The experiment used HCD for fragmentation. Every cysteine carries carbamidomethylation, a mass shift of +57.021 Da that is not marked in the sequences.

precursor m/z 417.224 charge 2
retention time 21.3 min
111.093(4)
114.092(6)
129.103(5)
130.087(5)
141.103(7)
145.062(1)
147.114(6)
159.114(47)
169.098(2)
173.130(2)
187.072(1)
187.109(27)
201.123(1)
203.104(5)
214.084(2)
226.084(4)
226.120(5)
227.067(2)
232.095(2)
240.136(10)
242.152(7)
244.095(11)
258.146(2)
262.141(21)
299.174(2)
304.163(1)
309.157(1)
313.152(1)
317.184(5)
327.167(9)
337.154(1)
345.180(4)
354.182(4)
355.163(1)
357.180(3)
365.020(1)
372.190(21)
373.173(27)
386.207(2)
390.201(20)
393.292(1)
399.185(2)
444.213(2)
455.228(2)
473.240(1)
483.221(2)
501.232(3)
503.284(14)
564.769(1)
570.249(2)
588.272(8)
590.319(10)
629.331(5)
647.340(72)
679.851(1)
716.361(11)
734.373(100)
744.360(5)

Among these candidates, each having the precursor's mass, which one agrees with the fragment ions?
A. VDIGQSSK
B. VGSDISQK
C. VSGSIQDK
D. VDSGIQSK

Answer: C

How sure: 99%
Peaks accounted for:
y1-H2O 129.103
y1-NH3 130.087
internal SG 145.062
y1 147.114
a2 159.114
b2-H2O 169.098
internal SI-CO 173.130
b2 187.109
internal SI 201.123
internal SGS-H2O 214.084
b3-H2O 226.120
internal SGS 232.095
internal GSI-H2O 240.136
internal IQ 242.152
internal QD 244.095
internal GSI 258.146
y2 262.141
b4-H2O 313.152
internal SGSI 345.180
internal IQD 357.180
y3-H2O 372.190
y3-NH3 373.173
internal GSIQ 386.207
y3 390.201
internal SIQD 444.213
y4 503.284
y5 590.319
y6-H2O 629.331
y6 647.340
y7-H2O 716.361
y7 734.373